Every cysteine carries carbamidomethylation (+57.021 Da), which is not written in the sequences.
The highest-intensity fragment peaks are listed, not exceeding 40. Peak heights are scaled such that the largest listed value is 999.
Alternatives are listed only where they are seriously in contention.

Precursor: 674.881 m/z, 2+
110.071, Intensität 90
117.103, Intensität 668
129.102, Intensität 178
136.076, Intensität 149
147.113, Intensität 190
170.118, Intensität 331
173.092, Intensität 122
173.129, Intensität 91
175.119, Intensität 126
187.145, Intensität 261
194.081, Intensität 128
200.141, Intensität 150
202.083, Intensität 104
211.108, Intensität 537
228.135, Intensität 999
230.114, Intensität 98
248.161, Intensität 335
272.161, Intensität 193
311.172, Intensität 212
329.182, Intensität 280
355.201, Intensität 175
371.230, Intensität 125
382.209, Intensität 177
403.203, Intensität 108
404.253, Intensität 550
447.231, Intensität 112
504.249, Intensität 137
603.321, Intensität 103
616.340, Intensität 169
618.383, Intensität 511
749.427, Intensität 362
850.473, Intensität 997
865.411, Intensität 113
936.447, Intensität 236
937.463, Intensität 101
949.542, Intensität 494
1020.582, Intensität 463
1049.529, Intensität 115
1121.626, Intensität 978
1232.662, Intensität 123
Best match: VQTAVTMK[+86.0368]GVTK, 90%
Mods: hydroxyisobutyrylation on K8
Elemental formula: C58H105N15O19S
Monoisotopic mass: 1347.7432 Da
Share of listed intensity explained: 76%
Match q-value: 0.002
Species: Mus musculus
Measured neutral mass: 1347.747 Da
Assignments: 147.113: y1, 248.161: y2, 404.253: y4, 618.383: y5, 749.427: y6, 850.473: y7, 949.542: y8, 1020.582: y9, 1121.626: y10, 228.135: b2, 329.182: b3, 129.102: y1-18, 1232.662: y11-17, 616.340: y11-18^2, 211.108: b2-17, 311.172: b3-18, 382.209: b4-18, 200.141: a2, 173.092: TA internal, 230.114: QT internal, 272.161: K[+86.0368]G internal, 371.230: K[+86.0368]GV internal, 403.203: MK[+86.0368]G internal, 447.231: TMK[+86.0368] internal, 504.249: TMK[+86.0368]G internal

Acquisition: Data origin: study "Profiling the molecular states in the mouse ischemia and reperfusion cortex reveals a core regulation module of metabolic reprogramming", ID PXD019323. The material is from Mus musculus. enzyme=trypsin. Acquired on Q Exactive Plus with HCD.